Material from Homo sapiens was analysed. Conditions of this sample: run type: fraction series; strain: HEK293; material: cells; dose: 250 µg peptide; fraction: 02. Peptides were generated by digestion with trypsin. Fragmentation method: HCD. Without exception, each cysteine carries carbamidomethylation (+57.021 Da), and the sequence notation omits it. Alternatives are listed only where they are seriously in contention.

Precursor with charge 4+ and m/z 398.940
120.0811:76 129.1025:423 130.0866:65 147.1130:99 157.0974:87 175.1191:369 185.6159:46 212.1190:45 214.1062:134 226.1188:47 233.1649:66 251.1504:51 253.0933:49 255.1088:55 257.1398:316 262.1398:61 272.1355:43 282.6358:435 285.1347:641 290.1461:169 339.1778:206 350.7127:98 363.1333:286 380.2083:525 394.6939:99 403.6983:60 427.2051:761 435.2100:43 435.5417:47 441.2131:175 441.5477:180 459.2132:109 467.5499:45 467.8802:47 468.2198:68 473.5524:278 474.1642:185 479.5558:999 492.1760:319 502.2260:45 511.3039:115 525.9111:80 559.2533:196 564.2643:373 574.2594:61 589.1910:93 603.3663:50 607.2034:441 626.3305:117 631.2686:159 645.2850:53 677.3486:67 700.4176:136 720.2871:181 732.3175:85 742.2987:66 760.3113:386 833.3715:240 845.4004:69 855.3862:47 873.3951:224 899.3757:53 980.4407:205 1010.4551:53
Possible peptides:
  [Carbamyl]-LDRETEELHHDR (confidence 99%)
Elemental formula: C64H101N23O25
Matched intensity: 47%
Source protein: Endothelial differentiation-related factor 1 (EDF1, O60869)
Residues: 61-72
Fragment ions: 175.1191 = y1, 290.1461 = y2, 427.2051 = y3, 214.1062 = y3++, 564.2643 = y4, 282.6358 = y4++, 677.3486 = y5, 339.1778 = y5++, 403.6983 = y6++, 468.2198 = y7++, 441.2131 = y10+++, 479.5558 = y11+++, 157.0974 = b1, 435.2100 = b10+++, 473.5524 = b11+++, 272.1355 = y2-H2O, 394.6939 = y6-H2O++, 459.2132 = y7-H2O++, 574.2594 = y9-H2O++, 899.3757 = b7-NH3, 129.1025 = a1, 251.1504 = internal-LH, 253.0933 = internal-HD, 502.2260 = internal-DRET, 435.5417 = b10+++ isotope, 441.5477 = y10+++ isotope